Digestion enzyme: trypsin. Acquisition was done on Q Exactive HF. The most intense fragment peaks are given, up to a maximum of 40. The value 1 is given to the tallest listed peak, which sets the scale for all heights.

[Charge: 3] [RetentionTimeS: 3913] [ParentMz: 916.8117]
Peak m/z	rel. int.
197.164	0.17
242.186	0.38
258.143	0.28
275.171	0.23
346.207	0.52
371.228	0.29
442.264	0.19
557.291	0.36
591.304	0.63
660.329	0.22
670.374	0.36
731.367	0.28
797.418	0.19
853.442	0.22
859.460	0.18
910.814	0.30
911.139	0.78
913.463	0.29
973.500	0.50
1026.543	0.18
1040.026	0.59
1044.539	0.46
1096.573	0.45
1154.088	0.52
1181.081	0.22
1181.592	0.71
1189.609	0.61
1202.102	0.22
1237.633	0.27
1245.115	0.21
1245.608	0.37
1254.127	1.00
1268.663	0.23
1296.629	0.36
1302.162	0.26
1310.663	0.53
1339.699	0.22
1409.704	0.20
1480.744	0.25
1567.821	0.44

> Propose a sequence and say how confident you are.
KLEADINELEIALDHANKANAEAQK
Estimated confidence: 0.99

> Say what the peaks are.
275.171 y(2)
346.207 y(3)
660.329 y(6)
731.367 y(7)
859.460 y(8)
973.500 y(9)
1044.539 y(10)
1181.592 y(11)
591.304 y(11)²⁺
1296.629 y(12)
1409.704 y(13)
1480.744 y(14)
797.418 y(15)²⁺
1040.026 y(19)²⁺
1096.573 y(20)²⁺
1154.088 y(21)²⁺
1189.609 y(22)²⁺
1254.127 y(23)²⁺
1310.663 y(24)²⁺
242.186 b(2)
371.228 b(3)
442.264 b(4)
557.291 b(5)
670.374 b(6)
913.463 b(8)
1026.543 b(9)
1268.663 b(11)
1339.699 b(12)
1567.821 b(14)
1202.102 b(22)²⁺
1237.633 b(23)²⁺
258.143 y(2)-NH3
1181.081 y(22)-NH3²⁺
1245.115 y(23)-H2O²⁺
1245.608 y(23)-NH3²⁺
1302.162 y(24)-NH3²⁺
910.814 precursor-H2O³⁺
911.139 precursor-NH3³⁺